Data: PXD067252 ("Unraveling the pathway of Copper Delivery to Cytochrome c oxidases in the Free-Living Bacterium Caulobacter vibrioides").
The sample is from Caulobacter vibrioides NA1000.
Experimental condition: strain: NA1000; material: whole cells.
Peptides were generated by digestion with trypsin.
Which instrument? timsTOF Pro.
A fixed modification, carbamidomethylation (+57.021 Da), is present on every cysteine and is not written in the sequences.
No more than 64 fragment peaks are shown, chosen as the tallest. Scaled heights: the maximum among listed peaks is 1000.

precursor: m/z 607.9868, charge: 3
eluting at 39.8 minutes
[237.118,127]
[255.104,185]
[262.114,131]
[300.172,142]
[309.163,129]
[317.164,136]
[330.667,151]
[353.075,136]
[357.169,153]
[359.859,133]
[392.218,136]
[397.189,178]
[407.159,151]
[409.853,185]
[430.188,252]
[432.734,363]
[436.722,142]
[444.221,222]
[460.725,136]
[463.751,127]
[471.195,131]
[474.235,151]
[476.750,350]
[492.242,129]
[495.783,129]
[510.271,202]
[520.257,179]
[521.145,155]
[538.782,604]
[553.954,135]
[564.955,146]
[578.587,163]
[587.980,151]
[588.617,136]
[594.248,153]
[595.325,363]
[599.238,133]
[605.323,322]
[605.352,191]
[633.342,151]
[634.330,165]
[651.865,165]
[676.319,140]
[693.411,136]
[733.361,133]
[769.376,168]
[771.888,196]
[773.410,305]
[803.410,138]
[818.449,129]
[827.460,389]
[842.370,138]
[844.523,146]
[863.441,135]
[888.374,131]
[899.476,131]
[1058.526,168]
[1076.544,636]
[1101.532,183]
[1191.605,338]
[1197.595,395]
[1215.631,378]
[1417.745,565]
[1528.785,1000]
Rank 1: LYQDILPDVAHLPGDR [low, 50%]; or LYQDLLPDVAHLPGDR [low, 50%]
Precursor neutral mass: 1820.939 Da
Matched peaks for the first candidate: y4 at 444.221, y8++ at 432.734, y10 at 1076.544, y10++ at 538.782, y11++ at 595.325, y12++ at 651.865, y13 at 1417.745, y14++ at 773.410, b11++ at 633.342, y10-H2O at 1058.526, y14-NH3 at 1528.785, int. YQD at 407.159, int. PDVAH at 520.257